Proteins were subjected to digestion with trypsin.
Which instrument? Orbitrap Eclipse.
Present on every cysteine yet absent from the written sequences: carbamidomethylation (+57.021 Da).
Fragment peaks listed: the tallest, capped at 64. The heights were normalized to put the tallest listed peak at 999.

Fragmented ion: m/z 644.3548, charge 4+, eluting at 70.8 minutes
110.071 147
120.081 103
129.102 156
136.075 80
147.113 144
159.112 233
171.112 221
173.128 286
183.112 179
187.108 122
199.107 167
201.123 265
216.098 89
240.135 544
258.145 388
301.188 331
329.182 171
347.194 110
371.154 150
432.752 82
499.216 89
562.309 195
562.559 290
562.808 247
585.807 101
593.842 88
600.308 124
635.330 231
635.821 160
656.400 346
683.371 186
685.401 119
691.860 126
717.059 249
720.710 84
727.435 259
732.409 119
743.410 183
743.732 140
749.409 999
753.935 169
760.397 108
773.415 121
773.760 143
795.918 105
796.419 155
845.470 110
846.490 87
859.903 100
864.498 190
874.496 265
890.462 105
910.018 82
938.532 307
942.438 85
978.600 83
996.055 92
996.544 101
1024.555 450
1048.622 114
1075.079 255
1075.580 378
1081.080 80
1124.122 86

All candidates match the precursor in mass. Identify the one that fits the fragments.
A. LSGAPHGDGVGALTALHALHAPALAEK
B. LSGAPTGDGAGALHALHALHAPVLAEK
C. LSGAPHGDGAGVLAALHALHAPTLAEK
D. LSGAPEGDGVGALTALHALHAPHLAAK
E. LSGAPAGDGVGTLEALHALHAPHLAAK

Pick B, LSGAPTGDGAGALHALHALHAPVLAEK.

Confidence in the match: 0.90
Fragment matches:
y(23)+++	749.409
b(3)-H2O+	240.135
y(21)++	1024.555
b(3)+	258.145
y(22)++ iso1	1075.580
y(6)+	656.400
a(4)+	301.188
y(19)++	938.532
a(2)+	173.128
b(2)+	201.123
y(17)++	874.496
y(7)+	727.435
y(22)++	1075.079
y(22)+++	717.059
int. PT-CO	171.112
y(8)+	864.498
y(21)+++	683.371
b(24)+++	743.410
b(2)-H2O+	183.112
b(4)+	329.182
y(14)++	753.935
int. PT	199.107
y(1)-H2O+	129.102
int. PTGD	371.154
imm. H	110.071
y(1)+	147.113
y(13)++	685.401
y(10)+	1048.622
y(3)+	347.194
y(20)++	996.055
int. SGA	216.098
int. PTGDGA	499.216
y(8)-H2O+	846.490
y(18)++	910.018
y(8)++	432.752